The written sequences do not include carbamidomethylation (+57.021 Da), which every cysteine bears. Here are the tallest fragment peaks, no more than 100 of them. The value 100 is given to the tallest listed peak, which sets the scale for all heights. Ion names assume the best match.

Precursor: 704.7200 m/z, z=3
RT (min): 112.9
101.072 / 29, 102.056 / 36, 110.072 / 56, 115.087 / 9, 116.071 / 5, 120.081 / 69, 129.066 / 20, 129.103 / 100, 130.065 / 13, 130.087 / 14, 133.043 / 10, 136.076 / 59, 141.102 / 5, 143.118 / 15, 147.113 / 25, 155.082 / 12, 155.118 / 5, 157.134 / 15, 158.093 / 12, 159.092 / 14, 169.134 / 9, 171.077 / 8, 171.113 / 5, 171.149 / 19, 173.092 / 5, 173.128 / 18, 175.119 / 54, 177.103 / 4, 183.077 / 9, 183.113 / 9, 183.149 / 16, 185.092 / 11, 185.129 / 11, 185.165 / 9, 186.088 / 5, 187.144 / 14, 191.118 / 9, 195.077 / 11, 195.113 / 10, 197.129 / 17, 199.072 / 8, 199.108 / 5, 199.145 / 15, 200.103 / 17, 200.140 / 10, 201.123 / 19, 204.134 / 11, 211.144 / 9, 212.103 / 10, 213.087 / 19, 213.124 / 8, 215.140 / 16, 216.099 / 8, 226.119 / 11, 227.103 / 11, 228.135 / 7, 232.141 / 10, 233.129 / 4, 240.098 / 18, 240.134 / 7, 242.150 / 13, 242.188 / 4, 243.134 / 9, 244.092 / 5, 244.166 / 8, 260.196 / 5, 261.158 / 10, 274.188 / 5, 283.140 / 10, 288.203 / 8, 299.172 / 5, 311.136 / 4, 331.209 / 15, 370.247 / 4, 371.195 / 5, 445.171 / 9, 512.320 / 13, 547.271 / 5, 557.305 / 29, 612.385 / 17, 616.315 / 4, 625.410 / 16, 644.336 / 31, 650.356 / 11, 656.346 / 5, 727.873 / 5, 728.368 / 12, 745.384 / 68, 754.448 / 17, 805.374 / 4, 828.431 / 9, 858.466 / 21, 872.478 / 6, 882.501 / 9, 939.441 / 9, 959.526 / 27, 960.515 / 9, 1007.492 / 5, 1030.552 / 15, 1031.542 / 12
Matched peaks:
* 175.12 = y1 +R
* 232.14 = y2 +G
* 331.21 = y3 +V
* 557.31 = y5 +PE
* 644.34 = y6 +S
* 745.38 = y7 +T
* 858.47 = y8 +L
* 959.53 = y9 +T
* 1030.55 = y10 +A
* 242.19 = b2 +KL
* 370.25 = b3 +Q
* 512.32 = b5 +AA
* 625.41 = b6 +L
* 754.45 = b7 +E
* 882.50 = b8 +Q
* 158.09 = y1-NH3
* 728.37 = y7-NH3
* 960.52 = b19-NH3^2
* 371.20 = int. LEQ
* 101.07 = Imm-Q
* 102.06 = Imm-E
Putative IDs:
1. KLQAALEQAQATLTSPEVGR picked at isotope +1 | fairly confident, 90%
Modified residues: none
Formula: C90H155N27O31
Protein: Nesprin-1 (SYNE1, Q8NF91)
Protein positions: 5643-5662
Neutral mass: 2111.138 Da (M+1 peak)

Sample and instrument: Sample organism: Homo sapiens. Experimental condition: material: fibroblast cells; treatment: interleukin 1-beta; extract: nuclear protein fraction; method: data-dependent LC-MS/MS, Q Exactive, label-free. The peptides result from digestion with trypsin. Fragmentation used: HCD.